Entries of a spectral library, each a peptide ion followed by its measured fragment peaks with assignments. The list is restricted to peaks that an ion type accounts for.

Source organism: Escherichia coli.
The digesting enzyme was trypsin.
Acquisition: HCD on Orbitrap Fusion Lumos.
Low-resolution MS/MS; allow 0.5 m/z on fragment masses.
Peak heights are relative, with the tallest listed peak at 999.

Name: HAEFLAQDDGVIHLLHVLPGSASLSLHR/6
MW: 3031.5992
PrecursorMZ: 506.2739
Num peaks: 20
110.26 887 Imm-H
120.23 898 Imm-F
157.19 341 y1-H2O
175.19 564 y1
209.23 535 b2
213.20 269 y3^2
295.20 243 y2-NH3
312.24 252 y2
320.22 349 b3-H2O
338.22 422 b3
399.28 222 b7^2
407.27 277 y3-H2O
425.29 301 y3
485.29 757 b4
512.46 999 y4
513.33 360 y4 iso1
598.33 402 b5
625.36 228 y5
712.34 286 y6
1024.51 275 y10
Certainty: 99%

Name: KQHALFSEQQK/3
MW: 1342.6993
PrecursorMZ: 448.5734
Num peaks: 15
120.11 676 Imm-F
129.12 999 y1-H2O or b2^2
147.09 343 y1
240.12 237 b2-NH3
257.16 243 b2
386.23 259 y3-NH3
394.21 203 b3
403.21 185 y3
465.28 239 b4
514.22 132 y4-H2O
532.22 201 y4
619.27 335 y5
620.32 131 y5 iso1
766.33 294 y6
767.34 144 y6 iso1
Certainty: 99%

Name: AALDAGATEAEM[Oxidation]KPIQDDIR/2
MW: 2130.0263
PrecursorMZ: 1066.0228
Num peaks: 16
143.13 131 b2
175.11 219 y1
256.29 66 b3
288.22 999 y2
371.18 195 b4
386.24 146 y3-NH3
403.22 188 y3
442.22 67 b5
499.28 128 b6
518.22 79 y4
570.26 73 b7
646.26 115 y5
856.43 770 y7
857.47 419 y7 iso1
984.47 179 y8
985.57 118 y8 iso1
Certainty: 99%

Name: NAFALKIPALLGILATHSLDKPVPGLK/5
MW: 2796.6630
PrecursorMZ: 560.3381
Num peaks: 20
120.26 410 Imm-F
147.35 122 y1
158.26 514 a2
186.27 302 b2
260.28 86 y2
315.26 96 b3-H2O
317.33 129 y3
333.32 272 b3
387.29 100 b4-NH3
397.36 133 y4-NH3
404.32 190 b4
414.39 999 y4
415.38 248 y4 iso1
496.39 88 y5-NH3
517.34 134 b5
610.47 240 y6
611.42 100 y6 iso1
681.81 312 y13^2
738.61 840 y7
739.58 283 y7 iso1
Certainty: 99%

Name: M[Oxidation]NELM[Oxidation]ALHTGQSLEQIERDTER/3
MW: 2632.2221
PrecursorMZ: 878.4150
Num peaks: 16
120.12 165 a1
175.15 593 y1
203.17 425 y3^2
262.19 342 b2
304.18 869 y2
391.12 379 b3
405.20 381 y3
504.22 218 b4
520.26 136 y4
659.32 176 y5-NH3
781.16 454 y13^2
831.54 487 y14^2
900.08 999 y15^2
956.64 580 y16^2
992.23 795 y17^2
1065.60 158 y18^2
Certainty: 99%

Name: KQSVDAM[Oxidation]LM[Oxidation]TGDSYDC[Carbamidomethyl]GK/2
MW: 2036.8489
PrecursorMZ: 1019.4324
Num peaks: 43
129.10 704 y1-H2O
136.12 117 Imm-Y
147.13 152 y1
186.22 102 y2-H2O
204.18 397 y2
239.23 286 b2-H2O
240.18 290 b2-NH3
257.28 229 b2
327.28 76 b3-NH3
344.27 141 b3
346.18 75 y3-H2O
364.20 999 y3
365.20 144 y3 iso1
415.29 185 a4
425.32 83 b4-H2O
426.29 94 b4-NH3
443.26 153 b4
462.18 76 y4-NH3
479.21 432 y4
480.17 102 y4 iso1
530.30 97 a5
540.30 128 b5-H2O
558.28 260 b5
559.25 102 b5 iso1
601.36 74 a6
629.32 147 b6
642.22 213 y5
643.24 88 y5 iso1
729.29 531 y6
730.28 176 y6 iso1
844.26 146 y7
845.32 86 y7 iso1
861.48 83 a8
889.39 107 b8
890.39 78 b8 iso1
891.42 99 y16^2
901.33 381 y8
902.34 138 y8 iso1
955.46 470 y17^2
984.39 98 y9-H2O
1002.41 460 y9
1003.42 186 y9 iso1
1149.36 121 y10
Certainty: 99%